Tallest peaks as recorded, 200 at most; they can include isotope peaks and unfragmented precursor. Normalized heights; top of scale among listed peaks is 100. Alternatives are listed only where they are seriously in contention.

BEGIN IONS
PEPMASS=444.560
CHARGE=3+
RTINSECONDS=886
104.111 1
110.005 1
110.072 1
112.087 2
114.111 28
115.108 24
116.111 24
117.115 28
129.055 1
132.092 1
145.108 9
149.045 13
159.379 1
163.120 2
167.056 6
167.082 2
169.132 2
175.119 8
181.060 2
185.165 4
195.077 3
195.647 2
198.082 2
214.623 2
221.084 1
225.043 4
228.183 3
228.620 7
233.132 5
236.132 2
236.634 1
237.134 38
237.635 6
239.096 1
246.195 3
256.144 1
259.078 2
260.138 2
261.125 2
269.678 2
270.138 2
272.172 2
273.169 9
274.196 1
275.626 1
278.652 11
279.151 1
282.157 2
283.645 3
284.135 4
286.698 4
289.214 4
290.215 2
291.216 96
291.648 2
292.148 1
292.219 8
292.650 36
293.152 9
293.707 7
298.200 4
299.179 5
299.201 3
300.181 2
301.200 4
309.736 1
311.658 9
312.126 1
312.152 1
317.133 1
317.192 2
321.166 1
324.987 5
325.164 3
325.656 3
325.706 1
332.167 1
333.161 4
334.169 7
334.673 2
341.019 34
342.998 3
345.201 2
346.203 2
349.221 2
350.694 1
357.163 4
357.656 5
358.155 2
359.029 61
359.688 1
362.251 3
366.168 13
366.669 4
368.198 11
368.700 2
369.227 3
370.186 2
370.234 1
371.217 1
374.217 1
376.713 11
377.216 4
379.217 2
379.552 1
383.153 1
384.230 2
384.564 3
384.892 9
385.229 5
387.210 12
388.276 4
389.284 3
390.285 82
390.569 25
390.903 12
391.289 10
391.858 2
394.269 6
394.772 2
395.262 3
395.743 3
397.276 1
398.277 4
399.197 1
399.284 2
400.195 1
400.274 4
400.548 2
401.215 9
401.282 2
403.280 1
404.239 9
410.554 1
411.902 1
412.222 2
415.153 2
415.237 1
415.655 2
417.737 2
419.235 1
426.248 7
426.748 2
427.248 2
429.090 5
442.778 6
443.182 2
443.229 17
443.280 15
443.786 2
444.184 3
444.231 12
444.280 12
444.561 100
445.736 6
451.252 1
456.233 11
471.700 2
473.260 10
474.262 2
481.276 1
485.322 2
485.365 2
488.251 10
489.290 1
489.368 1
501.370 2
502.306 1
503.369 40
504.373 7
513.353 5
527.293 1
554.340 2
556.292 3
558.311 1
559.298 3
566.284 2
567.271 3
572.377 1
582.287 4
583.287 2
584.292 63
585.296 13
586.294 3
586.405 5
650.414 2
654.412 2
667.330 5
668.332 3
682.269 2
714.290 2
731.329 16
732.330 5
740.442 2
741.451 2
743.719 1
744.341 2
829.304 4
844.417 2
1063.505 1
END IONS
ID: [iTRAQ4plex]-QNS[Phospho]QM[Oxidation]IVK[iTRAQ4plex] [0.99]
Modified residues: an iTRAQ 4-plex tag on the N-terminus, phosphorylation on S3, oxidation on M5 and an iTRAQ 4-plex tag on K8
Formula: C47[13C]6H95N14[15N]2O19PS
Monoisotopic mass: 1330.6560 Da
Matched intensity: 44%
Bonds covered: 6 of 7
Protein match: Unconventional myosin-XVIIIa (MYO18A, Q92614)
Residues: 130-137
Taxon: Homo sapiens
Stretches of unproven order: S3-Q4
Identified fragments:
291.216,y1
390.285,y2
195.647,y2²⁺
503.369,y3
650.414,y4
325.706,y4²⁺
273.169,b1
387.210,b2
682.269,b4
829.304,b5
586.405,y4-CH4SO
293.707,y4-CH4SO²⁺
317.192,y4-NH3²⁺
370.186,b2-NH3
456.233,b3-H3PO4
584.292,b4-H3PO4
731.329,b5-H3PO4
844.417,b6-H3PO4
411.902,precursor-H3PO4³⁺
444.561,precursor³⁺
114.111,tag reporter
115.108,tag reporter
116.111,tag reporter
117.115,tag reporter
292.219,y1 iso1
391.289,y2 iso1
504.373,y3 iso1
585.296,b4-H3PO4 iso1
586.294,b4-H3PO4 iso2
732.330,b5-H3PO4 iso1

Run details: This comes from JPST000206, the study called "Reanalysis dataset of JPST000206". The sample is from Homo sapiens. The sample: strain: HCT116; material: cells; extract: IMAC phosphopeptide enrichment; itraq mix: metastatic clone (116, 117) and non-metastatic parent clone (114, 115). Digest: trypsin. Which instrument? LTQ Orbitrap Velos.